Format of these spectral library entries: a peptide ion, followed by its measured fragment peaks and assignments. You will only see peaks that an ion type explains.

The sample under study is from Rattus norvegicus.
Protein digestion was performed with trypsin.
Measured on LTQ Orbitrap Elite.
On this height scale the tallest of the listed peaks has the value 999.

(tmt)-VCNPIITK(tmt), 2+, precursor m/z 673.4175
1) 183.149 : 50 (internal-PI-CO)
2) 211.144 : 55 (internal-PI)
3) 230.170 : 999 (tag ion)
4) 301.244 : 275 (a(1)+)
5) 315.112 : 58 (internal-CNP)
6) 325.187 : 33 (internal-NPI)
7) 329.239 : 324 (b(1)+)
8) 376.276 : 387 (y(1)+)
9) 404.253 : 48 (a(2)+)
10) 428.197 : 41 (internal-CNPI)
11) 432.248 : 237 (b(2)+)
12) 477.323 : 398 (y(2)+)
13) 518.297 : 163 (a(3)+)
14) 529.264 : 46 (b(3)-NH3+)
15) 546.291 : 482 (b(3)+)
16) 590.408 : 315 (y(3)+)
17) 643.343 : 145 (b(4)+)
18) 664.412 : 40 (precursor-H2O++)
19) 664.906 : 175 (precursor-NH3++)
20) 703.493 : 66 (y(4)+)
21) 728.433 : 134 (a(5)+)
22) 756.428 : 283 (b(5)+)
23) 800.544 : 421 (y(5)+)
24) 841.520 : 50 (a(6)+)
25) 869.513 : 211 (b(6)+)
26) 914.586 : 84 (y(6)+)
27) 970.558 : 80 (b(7)+)
28) 1017.598 : 217 (y(7)+)
Match probability: 99%